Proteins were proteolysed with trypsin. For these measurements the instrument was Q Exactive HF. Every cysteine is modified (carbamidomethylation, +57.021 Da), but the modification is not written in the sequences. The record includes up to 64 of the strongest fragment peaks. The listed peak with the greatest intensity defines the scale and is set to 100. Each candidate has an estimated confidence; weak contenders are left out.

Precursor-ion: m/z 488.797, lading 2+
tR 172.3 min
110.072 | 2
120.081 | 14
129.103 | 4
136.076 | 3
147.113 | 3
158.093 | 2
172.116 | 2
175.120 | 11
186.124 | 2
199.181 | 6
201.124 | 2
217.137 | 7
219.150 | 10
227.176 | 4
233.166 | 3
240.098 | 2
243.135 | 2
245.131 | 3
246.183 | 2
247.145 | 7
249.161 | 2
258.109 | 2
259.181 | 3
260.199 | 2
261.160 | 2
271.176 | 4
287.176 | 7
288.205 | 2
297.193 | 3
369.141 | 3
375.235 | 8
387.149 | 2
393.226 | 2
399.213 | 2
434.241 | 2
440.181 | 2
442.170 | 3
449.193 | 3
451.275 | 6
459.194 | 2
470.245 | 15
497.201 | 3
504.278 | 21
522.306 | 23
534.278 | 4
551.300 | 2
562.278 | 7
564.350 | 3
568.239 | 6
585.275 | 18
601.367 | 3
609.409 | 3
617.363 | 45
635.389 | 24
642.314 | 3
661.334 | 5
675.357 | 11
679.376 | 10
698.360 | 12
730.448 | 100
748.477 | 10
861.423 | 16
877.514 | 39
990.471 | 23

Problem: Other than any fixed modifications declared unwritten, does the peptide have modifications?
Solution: None to report.

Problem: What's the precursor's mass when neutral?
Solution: Using (m/z − 1.00728) × 2, the mass is 975.579 Da.

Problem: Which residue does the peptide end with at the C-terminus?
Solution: Arginine (R).

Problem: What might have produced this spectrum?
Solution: VFLLESLR
Match confidence: 0.99

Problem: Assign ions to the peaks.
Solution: 175.12 is y1, 288.21 is y2, 375.24 is y3, 504.28 is y4, 617.36 is y5, 730.45 is y6, 877.51 is y7, 247.15 is b2, 158.09 is y1-17, 271.18 is y2-17, 219.15 is a2, 201.12 is SL internal, 233.17 is FL-28 internal, 243.14 is LE internal, 261.16 is FL internal, 120.08 is imm. F
Further peaks fit a co-eluting peptide: LIMLEYLDASHR, charge 3, m/z 487.59; its peaks: 227.18 is b2, 399.21 is y3, 470.25 is y4, 585.28 is y5, 698.36 is y6, 861.42 is y7, 990.47 is y8